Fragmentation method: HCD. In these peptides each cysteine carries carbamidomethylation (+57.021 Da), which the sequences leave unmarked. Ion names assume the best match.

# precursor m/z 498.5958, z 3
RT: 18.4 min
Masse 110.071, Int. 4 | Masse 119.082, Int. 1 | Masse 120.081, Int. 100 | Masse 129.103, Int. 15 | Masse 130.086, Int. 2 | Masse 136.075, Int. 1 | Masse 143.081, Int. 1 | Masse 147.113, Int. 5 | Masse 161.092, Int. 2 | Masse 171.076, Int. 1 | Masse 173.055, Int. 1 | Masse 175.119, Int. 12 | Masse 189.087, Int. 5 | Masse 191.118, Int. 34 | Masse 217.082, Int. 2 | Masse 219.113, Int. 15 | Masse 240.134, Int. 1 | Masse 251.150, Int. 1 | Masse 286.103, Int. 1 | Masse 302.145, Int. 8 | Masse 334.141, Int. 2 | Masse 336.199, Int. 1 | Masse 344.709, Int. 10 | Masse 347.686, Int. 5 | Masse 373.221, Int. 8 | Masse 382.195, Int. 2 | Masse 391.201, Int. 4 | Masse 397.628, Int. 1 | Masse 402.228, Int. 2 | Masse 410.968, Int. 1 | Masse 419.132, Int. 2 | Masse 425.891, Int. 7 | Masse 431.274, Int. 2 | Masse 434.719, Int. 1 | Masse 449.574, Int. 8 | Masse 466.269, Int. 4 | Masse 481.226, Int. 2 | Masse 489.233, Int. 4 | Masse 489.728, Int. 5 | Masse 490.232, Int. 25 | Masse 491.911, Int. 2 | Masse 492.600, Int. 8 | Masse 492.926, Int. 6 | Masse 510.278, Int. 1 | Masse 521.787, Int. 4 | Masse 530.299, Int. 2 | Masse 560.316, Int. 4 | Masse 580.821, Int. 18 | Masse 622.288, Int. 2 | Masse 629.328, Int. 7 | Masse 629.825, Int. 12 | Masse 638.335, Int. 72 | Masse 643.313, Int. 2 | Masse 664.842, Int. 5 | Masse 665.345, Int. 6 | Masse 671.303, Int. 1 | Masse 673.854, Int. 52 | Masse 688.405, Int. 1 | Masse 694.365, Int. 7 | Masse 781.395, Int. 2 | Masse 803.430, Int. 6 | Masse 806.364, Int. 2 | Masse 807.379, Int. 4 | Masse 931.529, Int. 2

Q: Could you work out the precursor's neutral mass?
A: 1492.766 Da. Working: subtract the proton mass 1.00728 from the m/z, then multiply by 3.

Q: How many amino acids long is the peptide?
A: It has 12 residues.

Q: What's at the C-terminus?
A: Arginine, written R.

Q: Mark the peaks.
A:
m/z 120.081: imm F
m/z 638.335: y10²⁺
m/z 673.854: y11²⁺
m/z 191.118: a2
m/z 580.821: y9²⁺
m/z 219.113: b2
m/z 175.119: y1
m/z 629.825: y10-NH3²⁺
m/z 344.709: y5²⁺
m/z 449.574: y11³⁺
m/z 629.328: y10-H2O²⁺
m/z 425.891: y10³⁺
m/z 492.926: precursor-NH3³⁺
m/z 665.345: y11-NH3²⁺
m/z 803.430: y6
m/z 189.087: DT-CO internal
m/z 664.842: y11-H2O²⁺
m/z 521.787: y8-NH3²⁺
m/z 560.316: y4
m/z 466.269: y7²⁺
m/z 431.274: y3
m/z 217.082: DT internal
m/z 334.141: b3
m/z 530.299: y8²⁺
m/z 931.529: y7
m/z 402.228: y6²⁺
m/z 806.364: b7
m/z 688.405: y5
m/z 336.199: y5-NH3²⁺

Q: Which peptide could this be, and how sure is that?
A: FADTQKDKEQKR
Estimated confidence: 99%